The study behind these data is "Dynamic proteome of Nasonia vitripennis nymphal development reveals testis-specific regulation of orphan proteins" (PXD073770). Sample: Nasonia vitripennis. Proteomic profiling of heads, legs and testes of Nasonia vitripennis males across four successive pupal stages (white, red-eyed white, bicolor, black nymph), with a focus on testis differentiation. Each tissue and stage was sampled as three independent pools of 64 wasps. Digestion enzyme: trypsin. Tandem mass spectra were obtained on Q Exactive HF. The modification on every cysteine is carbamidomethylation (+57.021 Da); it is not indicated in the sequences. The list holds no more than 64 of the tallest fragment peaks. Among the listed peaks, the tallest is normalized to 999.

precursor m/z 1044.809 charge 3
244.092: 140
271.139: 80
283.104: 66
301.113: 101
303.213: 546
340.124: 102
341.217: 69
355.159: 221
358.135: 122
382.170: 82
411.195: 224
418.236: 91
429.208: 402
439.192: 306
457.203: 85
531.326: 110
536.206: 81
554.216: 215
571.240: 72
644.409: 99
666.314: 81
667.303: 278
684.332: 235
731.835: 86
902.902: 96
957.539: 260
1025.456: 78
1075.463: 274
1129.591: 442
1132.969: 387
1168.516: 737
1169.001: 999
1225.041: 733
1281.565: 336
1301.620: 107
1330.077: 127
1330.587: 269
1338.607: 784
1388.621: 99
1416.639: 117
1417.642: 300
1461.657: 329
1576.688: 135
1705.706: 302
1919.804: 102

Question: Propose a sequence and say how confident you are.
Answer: GGGEGVNLLADTEDVEDCGDGDNAQLLDRK [very high]

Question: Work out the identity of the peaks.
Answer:
303.213  y2
418.236  y3
531.326  y4
644.409  y5
957.539  y8
1129.591  y10
1301.620  y12
1461.657  y13
1576.688  y14
1705.706  y15
902.902  y16++
1919.804  y17
1075.463  y19++
1132.969  y20++
1168.516  y21++
1225.041  y22++
1281.565  y23++
1338.607  y24++
1416.639  y26++
301.113  b4
358.135  b5
457.203  b6
571.240  b7
684.332  b8
1330.077  y24-NH3++
283.104  b4-H2O
340.124  b5-H2O
439.192  b6-H2O
554.216  b7-NH3
666.314  b8-H2O
667.303  b8-NH3
429.208  a6
244.092  int GGE
271.139  int GVN
341.217  int NLL
1330.587  y24-NH3++ isotope

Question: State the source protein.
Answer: non-specific serine/threonine protein kinase (A0A7M7QDH4), residues 530 to 559 (other genes whose proteins hold it: 2).

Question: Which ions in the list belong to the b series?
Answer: b4, b5, b6, b7 and b8.

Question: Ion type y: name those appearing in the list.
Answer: y2, y3, y4, y5, y8, y10, y12, y13, y14, y15, y16, y17, y19, y20, y21, y22, y23, y24 and y26.

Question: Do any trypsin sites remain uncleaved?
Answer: Cleavage was missed after R29, for a total of 1.